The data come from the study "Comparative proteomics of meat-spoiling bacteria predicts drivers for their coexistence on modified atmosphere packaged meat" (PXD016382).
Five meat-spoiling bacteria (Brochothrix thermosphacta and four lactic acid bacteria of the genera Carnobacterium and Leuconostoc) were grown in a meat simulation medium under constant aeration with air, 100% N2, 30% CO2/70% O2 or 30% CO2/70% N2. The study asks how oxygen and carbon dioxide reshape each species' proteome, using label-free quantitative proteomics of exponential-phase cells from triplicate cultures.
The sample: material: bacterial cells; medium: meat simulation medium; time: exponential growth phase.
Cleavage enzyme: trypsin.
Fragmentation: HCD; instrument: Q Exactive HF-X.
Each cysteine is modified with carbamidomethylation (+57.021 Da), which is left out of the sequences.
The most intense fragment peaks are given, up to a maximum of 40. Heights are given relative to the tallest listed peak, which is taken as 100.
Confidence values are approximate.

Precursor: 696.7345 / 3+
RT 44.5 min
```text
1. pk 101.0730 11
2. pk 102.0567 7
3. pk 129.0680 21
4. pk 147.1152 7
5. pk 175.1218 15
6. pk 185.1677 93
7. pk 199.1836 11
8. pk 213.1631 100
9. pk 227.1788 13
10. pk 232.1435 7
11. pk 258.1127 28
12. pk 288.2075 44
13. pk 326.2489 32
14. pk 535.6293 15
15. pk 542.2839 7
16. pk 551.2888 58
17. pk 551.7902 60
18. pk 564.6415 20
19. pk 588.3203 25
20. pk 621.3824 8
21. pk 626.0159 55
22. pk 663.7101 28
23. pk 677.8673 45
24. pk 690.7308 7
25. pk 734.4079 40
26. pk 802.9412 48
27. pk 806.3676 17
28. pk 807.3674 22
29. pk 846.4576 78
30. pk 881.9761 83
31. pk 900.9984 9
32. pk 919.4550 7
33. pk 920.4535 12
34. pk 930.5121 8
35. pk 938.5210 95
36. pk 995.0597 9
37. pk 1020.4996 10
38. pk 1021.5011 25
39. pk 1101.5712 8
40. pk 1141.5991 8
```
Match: VLLASHLGRPNGEVVEELR
Confidence: 0.99
Mods: none
Molecular formula: C91H154N28O28
Theoretical neutral mass: 2087.1487 Da
Precursor mass error: +15.8 ppm
Share of listed intensity explained: 72%
Backbone bonds with an ion: 11 of 18
Precursor neutral mass: 2087.182 Da
Order not fixed by the main ion series: G8-R9, P10-N11, G12-E17
Explained peaks: imm(E) = 102.0567, y1 = 175.1218, a2 = 185.1677, int. LL-CO = 199.1836, b2 = 213.1631, int. LL = 227.1788, y2 = 288.2075, b3 = 326.2489, y16³⁺ = 588.3203, b6 = 621.3824, y17³⁺ = 626.0159, y18³⁺ = 663.7101, y12²⁺ = 677.8673, parent-H2O³⁺ = 690.7308, y13²⁺ = 734.4079, y14²⁺ = 802.9412, y15²⁺ = 846.4576, y16²⁺ = 881.9761, b17²⁺ = 900.9984, y8 = 930.5121, y17²⁺ = 938.5210, y18²⁺ = 995.0597, y10 = 1141.5991